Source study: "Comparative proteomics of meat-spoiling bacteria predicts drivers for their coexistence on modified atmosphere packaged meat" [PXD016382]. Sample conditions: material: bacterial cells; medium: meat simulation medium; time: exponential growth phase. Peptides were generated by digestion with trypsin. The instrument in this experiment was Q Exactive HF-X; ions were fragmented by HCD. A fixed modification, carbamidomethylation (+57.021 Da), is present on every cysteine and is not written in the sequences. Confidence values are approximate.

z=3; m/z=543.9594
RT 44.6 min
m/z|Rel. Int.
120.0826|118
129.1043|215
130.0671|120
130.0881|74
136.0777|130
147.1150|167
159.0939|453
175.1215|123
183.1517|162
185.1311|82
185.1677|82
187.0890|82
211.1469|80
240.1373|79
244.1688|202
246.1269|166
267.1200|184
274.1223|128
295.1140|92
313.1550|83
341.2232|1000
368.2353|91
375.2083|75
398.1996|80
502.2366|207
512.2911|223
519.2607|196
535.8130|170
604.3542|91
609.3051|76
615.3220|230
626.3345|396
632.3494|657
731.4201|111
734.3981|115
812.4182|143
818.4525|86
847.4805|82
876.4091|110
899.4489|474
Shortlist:
- KEFNLVSWNGNPPK [99%]
Modified residues: none
Elemental formula: C75H112N20O21
Calculated monoisotopic mass: 1628.8311 Da
Precursor error: +15.5 ppm
Explained intensity: 76%
Bond coverage: 9 of 13
Species: Carnobacterium divergens
Observed mass: 1628.856 Da
Explained peaks: 120.0826 imm F, 129.1043 y(1)-H2O, 130.0881 y(1)-NH3, 147.1150 y(1), 159.0939 imm W, 240.1373 b(2)-H2O, 244.1688 y(2), 246.1269 SW-CO internal, 274.1223 SW internal, 341.2232 y(3), 375.2083 FNL internal, 398.1996 y(7)-NH3++, 502.2366 b(4)-NH3, 512.2911 y(5), 519.2607 b(4), 604.3542 a(5), 609.3051 y(6)-NH3, 615.3220 b(5)-NH3, 626.3345 y(6), 632.3494 b(5), 731.4201 b(6), 812.4182 y(7), 818.4525 b(7), 899.4489 y(8)